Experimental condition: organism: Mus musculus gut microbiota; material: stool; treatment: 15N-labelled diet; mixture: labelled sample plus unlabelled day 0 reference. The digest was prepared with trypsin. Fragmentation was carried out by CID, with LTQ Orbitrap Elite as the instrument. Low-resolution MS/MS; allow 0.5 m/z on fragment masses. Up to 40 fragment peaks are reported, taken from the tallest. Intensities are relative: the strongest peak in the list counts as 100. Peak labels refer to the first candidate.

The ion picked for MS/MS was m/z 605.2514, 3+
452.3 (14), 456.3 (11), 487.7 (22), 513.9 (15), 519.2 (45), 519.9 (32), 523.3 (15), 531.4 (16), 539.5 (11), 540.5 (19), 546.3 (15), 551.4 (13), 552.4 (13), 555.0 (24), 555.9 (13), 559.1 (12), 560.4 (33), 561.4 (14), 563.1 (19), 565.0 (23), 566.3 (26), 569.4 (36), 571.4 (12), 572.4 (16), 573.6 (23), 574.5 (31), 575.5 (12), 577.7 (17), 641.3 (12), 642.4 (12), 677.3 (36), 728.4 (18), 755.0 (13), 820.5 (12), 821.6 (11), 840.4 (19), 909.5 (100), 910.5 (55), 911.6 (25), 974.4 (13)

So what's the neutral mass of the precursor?
By the relation M = (m/z − 1.00728) × 3, M is 1812.732 Da.

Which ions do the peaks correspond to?
677.3 (y5); 840.4 (y6); 456.3 (y7(2+)); 513.9 (y8(2+)); 641.3 (b6); 452.3 (b8(2+)); 974.4 (b9); 487.7 (b9(2+)); 569.4 (b10(2+)); 755.0 (b13(2+)); 820.5 (b14(2+)); 546.3 (y4-17); 560.4 (b10-18(2+))

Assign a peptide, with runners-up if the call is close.
THNAGC[Carbamidomethyl]FDAYNQEMR
Confidence: confident
Other possibilities: none

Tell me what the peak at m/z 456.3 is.
Peak m/z 456.3 -> y7(2+): the last 7 residues (AYNQEMR), charge 2+.

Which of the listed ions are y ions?
y5, y6, y7 and y8.